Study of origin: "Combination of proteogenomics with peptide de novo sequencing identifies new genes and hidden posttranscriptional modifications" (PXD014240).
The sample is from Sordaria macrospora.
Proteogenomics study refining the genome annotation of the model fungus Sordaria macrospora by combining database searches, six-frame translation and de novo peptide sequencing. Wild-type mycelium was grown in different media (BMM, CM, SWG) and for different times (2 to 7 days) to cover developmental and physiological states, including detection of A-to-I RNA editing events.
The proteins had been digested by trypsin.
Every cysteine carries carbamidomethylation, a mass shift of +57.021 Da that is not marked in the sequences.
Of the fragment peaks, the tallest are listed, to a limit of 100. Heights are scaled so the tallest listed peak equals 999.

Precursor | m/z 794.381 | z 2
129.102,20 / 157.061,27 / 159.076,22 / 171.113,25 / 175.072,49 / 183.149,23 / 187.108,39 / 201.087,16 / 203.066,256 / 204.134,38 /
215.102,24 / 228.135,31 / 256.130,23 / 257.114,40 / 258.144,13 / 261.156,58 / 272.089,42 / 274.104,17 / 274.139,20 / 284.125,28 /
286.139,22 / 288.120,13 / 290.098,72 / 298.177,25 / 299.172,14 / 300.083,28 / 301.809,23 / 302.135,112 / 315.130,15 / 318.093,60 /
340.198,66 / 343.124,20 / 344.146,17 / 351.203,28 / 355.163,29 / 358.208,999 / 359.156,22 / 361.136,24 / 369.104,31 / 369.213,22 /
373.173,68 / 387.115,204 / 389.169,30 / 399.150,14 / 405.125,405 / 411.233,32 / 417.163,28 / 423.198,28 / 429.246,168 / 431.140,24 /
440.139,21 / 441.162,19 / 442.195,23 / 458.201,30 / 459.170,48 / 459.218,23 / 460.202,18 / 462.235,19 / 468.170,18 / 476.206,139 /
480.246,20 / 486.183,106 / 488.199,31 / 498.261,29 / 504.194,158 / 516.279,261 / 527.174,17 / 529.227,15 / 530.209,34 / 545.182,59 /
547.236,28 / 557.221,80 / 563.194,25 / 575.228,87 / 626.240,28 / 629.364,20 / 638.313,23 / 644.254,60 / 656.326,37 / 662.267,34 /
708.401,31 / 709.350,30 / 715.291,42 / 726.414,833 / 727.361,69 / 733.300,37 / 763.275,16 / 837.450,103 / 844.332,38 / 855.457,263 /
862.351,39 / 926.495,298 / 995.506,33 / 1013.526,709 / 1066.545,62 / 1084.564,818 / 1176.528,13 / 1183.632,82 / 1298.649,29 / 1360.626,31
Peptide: SDSDVASAEPISAPGGK (0.99)
Modified residues: none
Formula: C65H106N18O28
Monoisotopic mass: 1586.7424 Da
Backbone bonds with an ion: 14 of 16
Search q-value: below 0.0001
From protein: Uncharacterized protein (SMACR_07800, A0A8S8ZH30)
Residues: 257-273
Observed mass: 1586.747 Da
Order taken from the database: S1-D2, G16-K17
Fragment matches: y1-H2O (129.102) | internal AS (159.076) | internal VA (171.113) | a2 (175.072) | y2-NH3 (187.108) | internal AE (201.087) | b2 (203.066) | y2 (204.134) | internal DV (215.102) | internal SAP (256.130) | internal VAS (258.144) | y3 (261.156) | b3-H2O (272.089) | internal SDV-H2O (284.125) | internal DVA (286.139) | internal SAE (288.120) | b3 (290.098) | internal PIS (298.177) | internal DSD-H2O (300.083) | internal SDV (302.135) | internal DSD (318.093) | y4-H2O (340.198) | y4 (358.208) | internal ASAE (359.156) | internal PISA (369.213) | internal SDVA (373.173) | b4-H2O (387.115) | b4 (405.125) | internal DSDV (417.163) | y5 (429.246) | b5-H2O (486.183) | b5 (504.194) | y6 (516.279) | a6 (547.236) | b6-H2O (557.221) | b6 (575.228) | y7 (629.364) | b7-H2O (644.254) | b7 (662.267) | y8-H2O (708.401) | b8-H2O (715.291) | y8 (726.414) | b8 (733.300) | y9-H2O (837.450) | b9-H2O (844.332) | y9 (855.457) | b9 (862.351) | y10 (926.495) | y11 (1013.526) | y12-H2O (1066.545) | y12 (1084.564) | y13 (1183.632) | y14 (1298.649)